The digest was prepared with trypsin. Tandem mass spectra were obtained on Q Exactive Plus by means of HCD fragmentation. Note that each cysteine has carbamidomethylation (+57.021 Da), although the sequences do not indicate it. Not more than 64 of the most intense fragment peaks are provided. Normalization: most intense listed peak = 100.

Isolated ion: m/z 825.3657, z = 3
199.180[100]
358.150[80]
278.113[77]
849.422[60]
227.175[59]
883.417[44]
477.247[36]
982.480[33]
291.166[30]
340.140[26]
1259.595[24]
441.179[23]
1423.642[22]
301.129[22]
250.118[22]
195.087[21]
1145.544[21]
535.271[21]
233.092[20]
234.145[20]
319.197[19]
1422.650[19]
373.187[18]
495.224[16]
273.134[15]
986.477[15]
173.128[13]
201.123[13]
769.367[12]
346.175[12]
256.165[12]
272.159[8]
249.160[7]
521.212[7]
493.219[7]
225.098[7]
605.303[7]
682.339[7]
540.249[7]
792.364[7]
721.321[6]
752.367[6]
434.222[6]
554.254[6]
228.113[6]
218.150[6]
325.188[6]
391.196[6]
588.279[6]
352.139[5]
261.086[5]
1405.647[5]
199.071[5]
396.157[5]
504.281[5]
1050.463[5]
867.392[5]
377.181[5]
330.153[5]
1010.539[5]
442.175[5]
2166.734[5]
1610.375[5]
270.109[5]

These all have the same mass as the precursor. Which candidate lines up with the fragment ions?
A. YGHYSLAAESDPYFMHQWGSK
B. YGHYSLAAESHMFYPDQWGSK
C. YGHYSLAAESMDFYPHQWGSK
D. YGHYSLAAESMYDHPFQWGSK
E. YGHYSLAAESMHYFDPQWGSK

Answer D: YGHYSLAAESMYDHPFQWGSK. Compare the matched b and y ions: 9 for A, 9 for B, 9 for C, 12 for D and 9 for E.

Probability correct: 99%
Ions assigned:
234.145 → y2 +SK
291.166 → y3 +G
477.247 → y4 +W
605.303 → y5 +Q
752.367 → y6 +F
849.422 → y7 +P
986.477 → y8 +H
358.150 → b3 +YGH
521.212 → b4 +Y
721.321 → b6 +SL
792.364 → b7 +A
540.249 → b10^2+ +AES
588.279 → y5-17
1050.463 → y18-17^2+
340.140 → b3-18
330.153 → a3
493.219 → a4
256.165 → internal-LAA
272.159 → internal-SLA
373.187 → internal-PFQ